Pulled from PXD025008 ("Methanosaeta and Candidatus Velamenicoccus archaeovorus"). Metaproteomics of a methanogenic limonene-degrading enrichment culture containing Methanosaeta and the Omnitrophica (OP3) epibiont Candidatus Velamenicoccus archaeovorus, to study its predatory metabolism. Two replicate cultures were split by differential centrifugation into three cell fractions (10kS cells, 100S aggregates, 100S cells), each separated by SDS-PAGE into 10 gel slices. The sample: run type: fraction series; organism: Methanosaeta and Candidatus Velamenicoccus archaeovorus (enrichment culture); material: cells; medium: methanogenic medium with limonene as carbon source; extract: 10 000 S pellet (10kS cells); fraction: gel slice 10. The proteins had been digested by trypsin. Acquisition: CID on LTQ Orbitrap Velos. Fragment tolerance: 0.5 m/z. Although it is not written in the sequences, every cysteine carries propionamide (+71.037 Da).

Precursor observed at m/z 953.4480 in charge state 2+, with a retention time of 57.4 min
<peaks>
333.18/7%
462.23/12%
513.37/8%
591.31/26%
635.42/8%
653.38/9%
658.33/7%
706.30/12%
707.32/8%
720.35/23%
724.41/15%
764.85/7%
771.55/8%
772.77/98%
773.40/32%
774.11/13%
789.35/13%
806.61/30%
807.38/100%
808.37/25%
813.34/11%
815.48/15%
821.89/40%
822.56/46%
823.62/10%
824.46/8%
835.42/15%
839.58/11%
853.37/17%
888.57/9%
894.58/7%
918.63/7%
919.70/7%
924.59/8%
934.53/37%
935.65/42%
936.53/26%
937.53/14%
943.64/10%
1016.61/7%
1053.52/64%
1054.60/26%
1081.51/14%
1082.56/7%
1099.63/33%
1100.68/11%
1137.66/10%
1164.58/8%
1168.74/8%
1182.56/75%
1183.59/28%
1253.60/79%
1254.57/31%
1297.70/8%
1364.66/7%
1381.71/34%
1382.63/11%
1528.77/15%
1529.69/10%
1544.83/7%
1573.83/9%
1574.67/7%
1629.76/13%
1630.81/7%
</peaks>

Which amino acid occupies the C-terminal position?
R (arginine).

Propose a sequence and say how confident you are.
IYTFQAEVFSEEESAR
Confidence: 99%

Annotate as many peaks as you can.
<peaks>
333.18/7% y3
462.23/12% y4
513.37/8% unknown
591.31/26% y5
635.42/8% b5-H2O
653.38/9% b5
658.33/7% unknown
706.30/12% b6-H2O
707.32/8% unknown
720.35/23% y6
724.41/15% b6
764.85/7% y13 2+
771.55/8% unknown
772.77/98% unknown
773.40/32% unknown
774.11/13% unknown
789.35/13% y7-H2O
806.61/30% unknown
807.38/100% y7
808.37/25% y7 13C
813.34/11% unknown
815.48/15% y14 2+
821.89/40% unknown
822.56/46% unknown
823.62/10% unknown
824.46/8% unknown
835.42/15% b7-H2O
839.58/11% unknown
853.37/17% b7
888.57/9% unknown
894.58/7% unknown
918.63/7% unknown
919.70/7% unknown
924.59/8% unknown
934.53/37% b8-H2O
935.65/42% unknown
936.53/26% unknown
937.53/14% unknown
943.64/10% unknown
1016.61/7% unknown
1053.52/64% y9
1054.60/26% y9 13C
1081.51/14% b9-H2O
1082.56/7% unknown
1099.63/33% b9
1100.68/11% b9 13C
1137.66/10% unknown
1164.58/8% y10-H2O
1168.74/8% unknown
1182.56/75% y10
1183.59/28% y10 13C
1253.60/79% y11
1254.57/31% y11 13C
1297.70/8% b11-H2O
1364.66/7% y12-NH3
1381.71/34% y12
1382.63/11% y12 13C
1528.77/15% y13
1529.69/10% y13 13C
1544.83/7% unknown
1573.83/9% b13
1574.67/7% b13 13C
1629.76/13% y14
1630.81/7% y14 13C
</peaks>

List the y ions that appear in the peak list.
y3, y4, y5, y6, y7, y9, y10, y11, y12, y13 and y14.

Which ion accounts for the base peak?
That peak, m/z 807.38, is y7: the last 7 residues (SEEESAR), charge 1+.